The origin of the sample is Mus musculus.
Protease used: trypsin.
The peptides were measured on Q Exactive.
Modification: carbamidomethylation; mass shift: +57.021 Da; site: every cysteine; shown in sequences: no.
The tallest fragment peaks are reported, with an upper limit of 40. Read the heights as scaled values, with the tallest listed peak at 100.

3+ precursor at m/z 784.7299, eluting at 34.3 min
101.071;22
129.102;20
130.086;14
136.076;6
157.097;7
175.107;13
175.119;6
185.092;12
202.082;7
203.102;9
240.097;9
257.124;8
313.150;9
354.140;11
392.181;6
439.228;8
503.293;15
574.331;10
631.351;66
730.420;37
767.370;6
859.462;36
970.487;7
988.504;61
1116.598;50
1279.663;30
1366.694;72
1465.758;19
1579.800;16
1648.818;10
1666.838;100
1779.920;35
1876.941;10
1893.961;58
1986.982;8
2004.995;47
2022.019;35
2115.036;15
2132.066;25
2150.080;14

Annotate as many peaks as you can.
175.119	y1
503.293	y5
574.331	y6
631.351	y7
730.420	y8
859.462	y9
988.504	y10
1116.598	y11
1279.663	y12
1366.694	y13
1465.758	y14
1579.800	y15
1666.838	y16
1779.920	y17
1893.961	y18
2022.019	y19
2150.080	y20
203.102	b2
970.487	y10-H2O
1648.818	y16-H2O
1876.941	y18-NH3
2004.995	y19-NH3
2132.066	y20-H2O
185.092	b2-H2O
313.150	b3-H2O
175.107	a2
129.102	int VG-CO
157.097	int VG
202.082	int SN
257.124	int QQ
101.071	immonium Q
136.076	immonium Y

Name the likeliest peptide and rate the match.
TTQQNISNVSYKEEVGAGTAVR, probability 99%

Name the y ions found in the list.
y1, y5, y6, y7, y8, y9, y10, y11, y12, y13, y14, y15, y16, y17, y18, y19 and y20.

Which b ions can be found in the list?
b2.

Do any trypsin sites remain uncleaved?
The number of missed sites is 1: after K12.